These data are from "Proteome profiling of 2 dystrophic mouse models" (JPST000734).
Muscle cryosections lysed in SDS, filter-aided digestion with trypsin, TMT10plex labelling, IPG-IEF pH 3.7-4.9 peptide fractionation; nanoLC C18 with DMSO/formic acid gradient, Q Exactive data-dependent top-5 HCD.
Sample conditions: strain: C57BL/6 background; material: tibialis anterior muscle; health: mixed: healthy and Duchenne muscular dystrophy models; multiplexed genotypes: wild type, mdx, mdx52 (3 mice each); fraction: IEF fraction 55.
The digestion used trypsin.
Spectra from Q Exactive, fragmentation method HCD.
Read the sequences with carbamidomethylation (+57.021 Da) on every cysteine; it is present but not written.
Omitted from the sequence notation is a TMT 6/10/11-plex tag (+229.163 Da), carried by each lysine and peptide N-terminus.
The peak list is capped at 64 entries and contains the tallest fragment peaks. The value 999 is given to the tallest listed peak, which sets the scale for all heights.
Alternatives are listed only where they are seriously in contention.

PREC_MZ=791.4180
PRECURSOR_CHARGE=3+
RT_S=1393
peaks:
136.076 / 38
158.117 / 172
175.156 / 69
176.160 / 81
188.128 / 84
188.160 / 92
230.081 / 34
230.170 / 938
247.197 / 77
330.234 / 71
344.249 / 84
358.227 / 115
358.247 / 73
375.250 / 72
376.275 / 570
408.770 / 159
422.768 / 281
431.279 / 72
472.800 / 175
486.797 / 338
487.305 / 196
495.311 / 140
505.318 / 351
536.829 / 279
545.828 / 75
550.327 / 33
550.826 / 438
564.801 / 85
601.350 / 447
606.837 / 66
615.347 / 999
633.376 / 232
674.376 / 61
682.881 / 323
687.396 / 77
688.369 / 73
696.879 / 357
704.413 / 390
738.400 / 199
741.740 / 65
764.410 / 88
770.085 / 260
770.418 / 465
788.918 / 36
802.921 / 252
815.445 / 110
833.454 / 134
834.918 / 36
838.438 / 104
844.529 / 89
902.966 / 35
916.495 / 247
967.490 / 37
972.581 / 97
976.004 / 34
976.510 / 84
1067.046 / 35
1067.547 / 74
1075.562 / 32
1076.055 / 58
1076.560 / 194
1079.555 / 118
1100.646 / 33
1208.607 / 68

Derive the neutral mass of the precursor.
With 1.00728 as the proton mass, (m/z − 1.00728) × 3 = 2371.232 Da.

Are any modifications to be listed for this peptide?
Yes, this peptide has oxidation on M8.

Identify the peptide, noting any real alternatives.
QKEQQEYM(ox)EAQEK - firm, 99%

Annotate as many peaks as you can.
615.35 = b6++, 230.17 = cleaved tag, 376.28 = y1, 770.42 = precursor-CH4SO+++ 13C, 550.83 = b5++, 704.41 = y4, 696.88 = b7++, 505.32 = y2, 486.80 = b4++, 422.77 = b3++, 770.09 = precursor-CH4SO+++, 916.50 = y6-CH4SO, 633.38 = y3, 487.31 = y2-H2O, 833.45 = y5, 1079.56 = y7-CH4SO, 358.23 = b1, 815.45 = y5-H2O, 972.58 = b4, 844.53 = b3, 358.25 = b2++, 688.37 = b7-NH3++, 330.23 = a1, 606.84 = b6-NH3++, 136.08 = imm. Y, 834.92 = b9++, 1100.65 = b5

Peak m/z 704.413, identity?
m/z 704.413 represents y4, namely the last 4 residues (AQEK), charge 1+.

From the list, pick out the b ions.
b1, b2, b3, b4, b5, b6, b7 and b9.

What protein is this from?
Guanylate-binding protein 6 (Gbp6, A0A0G2JDV3), residues 505 to 517; number of other genes with the same peptide: 4.

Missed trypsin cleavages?
Yes; the enzyme missed 1, after K2.